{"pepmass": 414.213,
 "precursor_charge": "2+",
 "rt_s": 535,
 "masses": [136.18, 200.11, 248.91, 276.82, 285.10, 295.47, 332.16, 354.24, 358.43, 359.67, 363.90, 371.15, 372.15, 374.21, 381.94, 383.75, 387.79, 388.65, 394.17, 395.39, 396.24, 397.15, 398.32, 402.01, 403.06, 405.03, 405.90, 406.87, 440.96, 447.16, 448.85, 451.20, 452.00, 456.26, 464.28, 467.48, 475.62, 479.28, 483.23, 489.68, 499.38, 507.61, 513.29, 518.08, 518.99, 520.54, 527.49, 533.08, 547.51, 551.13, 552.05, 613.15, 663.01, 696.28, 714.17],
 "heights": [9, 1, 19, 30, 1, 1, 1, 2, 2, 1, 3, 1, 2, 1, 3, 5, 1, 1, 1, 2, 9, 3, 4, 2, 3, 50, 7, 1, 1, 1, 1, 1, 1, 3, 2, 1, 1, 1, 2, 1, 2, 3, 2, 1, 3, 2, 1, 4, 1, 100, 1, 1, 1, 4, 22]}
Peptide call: IYSTTDK [0.80]
Annotated peaks:
| m/z | ion |
|---|---|
| 551.13 | y5 |
| 714.17 | y6 |
| 276.82 | b2 |
| 363.90 | b3 |
| 533.08 | y5-H2O |
| 696.28 | y6-H2O |
| 248.91 | a2 |
| 405.03 | p-H2O²⁺ |
| 136.18 | immonium Y |
| 552.05 | y5 iso1 |

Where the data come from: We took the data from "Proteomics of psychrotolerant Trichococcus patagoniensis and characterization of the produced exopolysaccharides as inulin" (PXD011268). The sample under study is from Trichococcus patagoniensis. Experimental condition: strain: DSM 18806T; material: cells; treatment: growth at 0 °C; extract: French press lysate, in-gel tryptic digest; fraction: gel slice c. For digestion, trypsin was used. Which instrument and fragmentation? LTQ Orbitrap and CID. The fragment scans are low resolution (about ±0.5 m/z).